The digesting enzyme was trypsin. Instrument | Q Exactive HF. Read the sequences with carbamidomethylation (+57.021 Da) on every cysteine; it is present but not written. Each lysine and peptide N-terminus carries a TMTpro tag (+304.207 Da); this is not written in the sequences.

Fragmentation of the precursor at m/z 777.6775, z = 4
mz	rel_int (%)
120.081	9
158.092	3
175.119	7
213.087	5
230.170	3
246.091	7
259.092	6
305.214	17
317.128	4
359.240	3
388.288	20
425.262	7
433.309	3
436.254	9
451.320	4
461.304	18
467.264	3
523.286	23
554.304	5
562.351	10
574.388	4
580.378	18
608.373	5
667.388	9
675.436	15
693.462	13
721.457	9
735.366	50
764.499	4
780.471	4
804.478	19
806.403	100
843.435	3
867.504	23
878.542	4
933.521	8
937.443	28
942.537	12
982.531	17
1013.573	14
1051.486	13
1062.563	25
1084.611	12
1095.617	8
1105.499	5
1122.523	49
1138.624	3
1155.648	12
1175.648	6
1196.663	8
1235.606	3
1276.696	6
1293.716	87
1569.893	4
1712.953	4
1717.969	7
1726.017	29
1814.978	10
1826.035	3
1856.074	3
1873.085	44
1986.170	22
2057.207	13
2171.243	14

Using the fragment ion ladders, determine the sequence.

Precursor neutral mass is 3106.681 Da (m/z 777.6775, charge state 4+).

For the y series, read from the C-terminus and start from water plus a proton (19.018):
y1 175.119: +156.101 = R
y3 425.262: +250.143 = maybe H + L/I; order not shown
y4 554.304: +129.042 = E
y5 667.388: +113.084 = L/I
y6 780.471: +113.083 = L/I
y7 867.504: +87.033 = S
y8 982.531: +115.027 = D
y9 1095.617: +113.086 = L/I
y10 1196.663: +101.046 = T
y11 1293.716: +97.053 = P
y12 1726.017: +432.301 = K(+304.21)
y13 1873.085: +147.068 = F
y14 1986.170: +113.085 = L/I
y15 2057.207: +71.037 = A
y16 2171.243: +114.036 = N
MH+ - last y ion: 936.45 = an unread stretch

b fragments, read from the N-terminus, starting with one proton (1.007):
b1 436.254: +435.247 = M with the terminal +304.21
b2 523.286: +87.032 = S
b4 735.366: +212.080 = maybe D + P; order not shown
b5 806.403: +71.037 = A
b6 937.443: +131.040 = M
b7 1051.486: +114.043 = N
b8 1122.523: +71.037 = A
b9 1235.606: +113.083 = L/I
b11 1814.978: +579.372 = maybe F + K(+304.21); order not shown

Putting the steps together: MS<gap 212.080>AMNALFKPTLDSLLE<gap 250.143>R. This is not a full sequence. L = Leu or Ile.

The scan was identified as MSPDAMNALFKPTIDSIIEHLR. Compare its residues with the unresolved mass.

PD weighs 212.080, for the gap of 212.080.
HL weighs 250.143, for the gap of 250.143.
The whole peptide comes to 3106.680 Da, against 3106.681 measured.

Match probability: 99%
Explained peaks: 175.119 y1; 425.262 y3; 554.304 y4; 667.388 y5; 780.471 y6; 867.504 y7; 982.531 y8; 1095.617 y9; 1196.663 y10; 1293.716 y11; 1726.017 y12; 1873.085 y13; 1986.170 y14; 2057.207 y15; 2171.243 y16; 436.254 b1; 523.286 b2; 735.366 b4; 806.403 b5; 937.443 b6; 1051.486 b7; 1122.523 b8; 1235.606 b9; 1814.978 b11; 158.092 y1-NH3; 1276.696 y11-NH3; 1856.074 y13-NH3; 1105.499 b8-NH3; 213.087 internal PD; 246.091 internal MN; 317.128 internal AMN; 580.378 internal FK; 693.462 internal LFK; 764.499 internal ALFK; 120.081 immonium F; 305.214 tag ion